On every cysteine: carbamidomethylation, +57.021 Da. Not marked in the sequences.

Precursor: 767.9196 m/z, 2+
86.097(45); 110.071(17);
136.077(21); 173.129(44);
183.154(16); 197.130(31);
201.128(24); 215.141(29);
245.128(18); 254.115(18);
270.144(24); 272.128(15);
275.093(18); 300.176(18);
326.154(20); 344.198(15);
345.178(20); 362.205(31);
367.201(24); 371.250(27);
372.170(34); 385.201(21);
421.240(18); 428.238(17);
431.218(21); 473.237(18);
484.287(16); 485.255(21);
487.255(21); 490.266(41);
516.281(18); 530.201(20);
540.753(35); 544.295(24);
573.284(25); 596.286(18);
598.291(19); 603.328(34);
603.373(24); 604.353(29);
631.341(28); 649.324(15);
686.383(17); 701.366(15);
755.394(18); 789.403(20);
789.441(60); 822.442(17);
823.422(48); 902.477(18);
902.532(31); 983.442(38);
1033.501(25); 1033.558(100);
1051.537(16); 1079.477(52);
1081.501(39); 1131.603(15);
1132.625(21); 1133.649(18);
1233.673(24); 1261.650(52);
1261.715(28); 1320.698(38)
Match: LTSTVMLWLQTNK (confidence 0.99)
Modifications: none; Calculated mass: 1533.8225 Da; Error: +1.4 ppm; Share of listed intensity explained: 29%; Bonds covered: 7 of 12; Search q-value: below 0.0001; Protein match: F-actin-capping protein subunit beta (CAPZB, P47756); Position in protein: 169-181; Organism: Homo sapiens; Measured neutral mass: 1533.825 Da
Matched peaks:
* 362.205 = y3
* 490.266 = y4
* 789.441 = y6
* 1033.558 = y8
* 1132.625 = y9
* 1233.673 = y10
* 1320.698 = y11
* 215.141 = b2
* 344.198 = y3-H2O
* 345.178 = y3-NH3
* 473.237 = y4-NH3
* 197.130 = b2-H2O
* 544.295 = MLWL internal
* 86.097 = L/I immonium

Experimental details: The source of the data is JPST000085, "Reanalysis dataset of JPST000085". Organism of origin: Homo sapiens. Protease used: trypsin. Measurements were performed with TripleTOF 5600 as the instrument.